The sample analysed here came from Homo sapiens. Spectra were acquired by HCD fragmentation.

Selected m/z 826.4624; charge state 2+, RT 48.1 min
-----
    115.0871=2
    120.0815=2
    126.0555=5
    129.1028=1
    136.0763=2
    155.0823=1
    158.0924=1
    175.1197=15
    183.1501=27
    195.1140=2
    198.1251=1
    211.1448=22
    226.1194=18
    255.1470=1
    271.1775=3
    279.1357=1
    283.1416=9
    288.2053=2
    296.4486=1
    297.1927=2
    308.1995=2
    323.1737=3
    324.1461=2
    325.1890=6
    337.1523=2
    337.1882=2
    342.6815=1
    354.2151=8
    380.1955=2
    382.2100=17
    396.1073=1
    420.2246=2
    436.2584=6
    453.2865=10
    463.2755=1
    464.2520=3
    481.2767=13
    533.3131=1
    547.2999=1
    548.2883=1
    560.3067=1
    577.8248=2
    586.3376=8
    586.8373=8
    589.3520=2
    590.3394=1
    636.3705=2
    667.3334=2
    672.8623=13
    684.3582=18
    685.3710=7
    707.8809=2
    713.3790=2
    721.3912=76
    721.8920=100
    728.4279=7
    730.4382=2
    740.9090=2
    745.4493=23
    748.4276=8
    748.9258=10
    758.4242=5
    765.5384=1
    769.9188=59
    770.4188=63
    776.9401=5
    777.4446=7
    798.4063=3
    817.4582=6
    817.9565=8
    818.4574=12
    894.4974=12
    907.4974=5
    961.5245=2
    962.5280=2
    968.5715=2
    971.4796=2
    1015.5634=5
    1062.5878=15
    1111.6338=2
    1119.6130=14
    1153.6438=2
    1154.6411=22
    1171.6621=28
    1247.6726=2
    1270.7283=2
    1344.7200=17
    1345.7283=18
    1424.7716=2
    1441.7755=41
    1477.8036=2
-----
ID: LPPPQGPAPIPFQHR
Assignment confidence: 0.99
Modified residues: none
Molecular formula: C78H118N22O18
Calculated mass: 1650.8994 Da
Bond coverage: 9 of 14
Organism: Homo sapiens
Neutral mass: 1650.910 Da
Order not shown by the fragments: P7-A8, P9-I10, P11-H14
What each peak is:
y1 +R 175.1197
y5 684.3582
y7 +PI 894.4974
y9 +PA 1062.5878
y10 +G 1119.6130
y10(2+) 560.3067
y11 +Q 1247.6726
y12 +P 1344.7200
y12(2+) 672.8623
y13 +P 1441.7755
y13(2+) 721.3912
y14(2+) +P 769.9188
b2 +LP 211.1448
b3 +P 308.1995
b5 +PQ 533.3131
b6 +G 590.3394
b8 +PA 758.4242
b10 +PI 968.5715
b14 1477.8036
y1-NH3 158.0924
y5-NH3 667.3334
a2 183.1501
p-H2O(2+) 817.4582
p-NH3(2+) 817.9565
int. GP 155.0823
int. PP 195.1140
int. PQ-CO 198.1251
int. PQ 226.1194
int. PQG 283.1416
int. PPQ 323.1737
int. PPQG 380.1955
int. PPPQ 420.2246
int. PPQGPA 548.2883
imm F 120.0815
y13(2+) iso1 721.8920
y14(2+) iso1 770.4188
p-NH3(2+) iso1 818.4574
y12 iso1 1345.7283